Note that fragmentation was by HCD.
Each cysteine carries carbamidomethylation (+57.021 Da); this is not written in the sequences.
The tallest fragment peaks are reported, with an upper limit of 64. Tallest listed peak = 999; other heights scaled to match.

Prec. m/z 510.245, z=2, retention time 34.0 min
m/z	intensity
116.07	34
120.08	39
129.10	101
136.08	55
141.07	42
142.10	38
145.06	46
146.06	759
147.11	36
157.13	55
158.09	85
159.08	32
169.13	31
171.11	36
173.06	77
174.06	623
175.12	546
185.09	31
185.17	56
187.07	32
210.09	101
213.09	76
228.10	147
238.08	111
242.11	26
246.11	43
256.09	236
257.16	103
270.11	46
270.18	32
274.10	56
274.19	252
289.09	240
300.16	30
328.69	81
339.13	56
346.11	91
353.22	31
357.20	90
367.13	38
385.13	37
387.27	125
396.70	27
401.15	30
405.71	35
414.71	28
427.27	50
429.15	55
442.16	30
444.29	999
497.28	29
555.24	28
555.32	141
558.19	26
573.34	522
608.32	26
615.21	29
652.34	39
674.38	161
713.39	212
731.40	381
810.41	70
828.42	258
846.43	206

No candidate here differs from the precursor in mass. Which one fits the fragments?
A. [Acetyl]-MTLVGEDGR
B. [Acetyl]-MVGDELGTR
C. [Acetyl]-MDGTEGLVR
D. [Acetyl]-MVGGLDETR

[Acetyl]-MDGTEGLVR, listed as C. How many b and y ions match? 3 for A, 3 for B, 11 for C and 3 for D.

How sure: confident
Fragment ions: int GT-H2O (141.07); int DG-CO (145.06); a1+ (146.06); y1-NH3+ (158.09); int GT (159.08); int GL (171.11); int DG (173.06); b1+ (174.06); y1+ (175.12); int EG (187.07); int DGT-H2O (256.09); y2-NH3+ (257.16); int GLV (270.18); int DGT (274.10); y2+ (274.19); b2+ (289.09); int EGL (300.16); y6-H2O++ (328.69); b3+ (346.11); y7-H2O++ (357.20); y3+ (387.27); y8-H2O++ (414.71); y4-NH3+ (427.27); b4-H2O+ (429.15); y4+ (444.29); y5-H2O+ (555.32); b5-H2O+ (558.19); y5+ (573.34); b6-H2O+ (615.21); y6+ (674.38); y7-H2O+ (713.39); y7+ (731.40); y8-H2O+ (828.42); y8+ (846.43)